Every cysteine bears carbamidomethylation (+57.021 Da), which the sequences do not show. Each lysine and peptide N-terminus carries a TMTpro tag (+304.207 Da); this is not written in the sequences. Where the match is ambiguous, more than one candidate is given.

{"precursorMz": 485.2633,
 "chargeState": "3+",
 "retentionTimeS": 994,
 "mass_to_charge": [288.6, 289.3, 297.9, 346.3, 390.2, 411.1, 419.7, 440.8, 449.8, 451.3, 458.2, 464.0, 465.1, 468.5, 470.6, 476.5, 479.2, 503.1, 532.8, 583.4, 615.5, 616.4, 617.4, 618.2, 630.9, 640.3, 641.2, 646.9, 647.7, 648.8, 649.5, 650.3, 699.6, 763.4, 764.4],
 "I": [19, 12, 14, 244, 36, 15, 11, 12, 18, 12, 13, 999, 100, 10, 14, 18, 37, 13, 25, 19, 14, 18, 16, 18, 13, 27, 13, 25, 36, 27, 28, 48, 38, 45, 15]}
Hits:
1. RDDM[Oxidation]LITGGR (confidence 99%)
Monoisotopic mass: 1452.7680 Da
Matched intensity: 19%
Cleavages seen: 3 of 9
Measured neutral mass: 1452.768 Da
Order taken from the database: R1-D3, M4-I6, T7-G9
Fragment matches: 390.2 -> y4, 763.4 -> y7, 346.3 -> b3^2+, 532.8 -> b6^2+, 640.3 -> b9^2+, 764.4 -> y7 M+1

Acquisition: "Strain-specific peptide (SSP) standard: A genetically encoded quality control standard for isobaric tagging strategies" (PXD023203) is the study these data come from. The sample is from Mus musculus. Experimental condition: material: liver; mixed channels: liver from 8 mouse strains (129S1/SvImJ, A/J, C57BL/6J, CAST/EiJ, NOD/ShiLtJ, NZO/HlLtJ, PWK/PhJ, WSB/EiJ). Peptides were generated by digestion with trypsin. The mass spectrometer used was Orbitrap Eclipse, with CID as the fragmentation method. Fragment masses are of low resolution, good to about 0.5 m/z.